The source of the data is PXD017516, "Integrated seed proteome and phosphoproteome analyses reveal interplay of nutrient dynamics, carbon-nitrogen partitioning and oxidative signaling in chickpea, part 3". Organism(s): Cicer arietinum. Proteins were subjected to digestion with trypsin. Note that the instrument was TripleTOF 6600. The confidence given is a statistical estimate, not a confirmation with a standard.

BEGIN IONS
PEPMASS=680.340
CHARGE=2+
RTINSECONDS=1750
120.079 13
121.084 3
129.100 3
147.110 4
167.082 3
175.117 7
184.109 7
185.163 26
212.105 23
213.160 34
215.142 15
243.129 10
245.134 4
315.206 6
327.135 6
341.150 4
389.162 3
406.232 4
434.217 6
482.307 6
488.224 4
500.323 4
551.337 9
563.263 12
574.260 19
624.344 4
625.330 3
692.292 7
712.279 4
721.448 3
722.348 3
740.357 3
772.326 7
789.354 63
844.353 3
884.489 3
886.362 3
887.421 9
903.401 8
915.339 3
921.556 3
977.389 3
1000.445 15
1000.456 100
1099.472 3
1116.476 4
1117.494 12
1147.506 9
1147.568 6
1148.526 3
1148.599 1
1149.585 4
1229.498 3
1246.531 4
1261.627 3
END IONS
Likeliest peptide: VLFPNPEEMQR
Estimated probability: 99%
Other contenders: none close
Modifications: none
Theoretical neutral mass: 1358.6653 Da
Backbone bonds with an ion: 8 of 10
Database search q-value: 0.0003
Protein: Probable glucan 1,3-alpha-glucosidase (LOC101500239, A0A1S2YCV8)
Position in protein: 406-416
Protein's organism: Cicer arietinum
Precursor neutral mass: 1358.665 Da
Order not shown by the fragments: V1-L2, M9-Q10
Fragment matches: 175.12: y1, 434.22: y3, 563.26: y4, 692.29: y5, 789.35: y6, 903.40: y7, 1000.46: y8, 1147.51: y9, 574.26: y9^2, 213.16: b2, 772.33: y6-17, 886.36: y7-17, 185.16: a2, 184.11: int. PN-28, 212.11: int. PN, 120.08: imm(F), 121.08: imm(F) M+1